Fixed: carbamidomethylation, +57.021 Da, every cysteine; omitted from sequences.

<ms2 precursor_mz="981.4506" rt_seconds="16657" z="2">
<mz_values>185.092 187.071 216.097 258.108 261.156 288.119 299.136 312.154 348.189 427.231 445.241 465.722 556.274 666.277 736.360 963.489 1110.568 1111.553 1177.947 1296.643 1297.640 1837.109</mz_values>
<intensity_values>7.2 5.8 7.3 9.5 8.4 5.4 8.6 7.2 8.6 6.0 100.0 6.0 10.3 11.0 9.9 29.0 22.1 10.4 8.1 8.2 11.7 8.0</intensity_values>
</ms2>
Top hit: DATTNYWFGGIYQPSNK
ID confidence: secure
Alternative assignments: -
Calculated mass: 1960.8955 Da | Mass error: -4.5 ppm | Cleavages seen: 9 of 16 | Protein: Uncharacterized protein (TRIADDRAFT_59873, B3S6N9) | Order not fixed by the main ion series: D1-A2, T4-Y6, G9-I11, Y12-Q13, N16-K17
Annotated peaks: 261.16: y2+ +NK, 348.19: y3+ +S, 445.24: y4+ +P, 736.36: y6+ +YQ, 963.49: y9+ +GGI, 1110.57: y10+ +F, 1296.64: y11+ +W, 187.07: b2+ +DA, 288.12: b3+ +T, 666.28: b6+ +TNY, 427.23: y4-H2O+, 556.27: y5-NH3+, 185.09: PS internal, 216.10: TN internal, 299.14: PSN internal, 1297.64: y11+ isotope

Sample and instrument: The sample was prepared from Trichoplax sp. H2. FASP digestion of pooled Trichoplax (10 or 30 animals), 0.8-3 ug peptide, nanoLC 75 cm C18 column with 460 min gradient, Q Exactive Plus. Sample details: material: whole animals. Proteolysis: trypsin. The fragmentation method was HCD.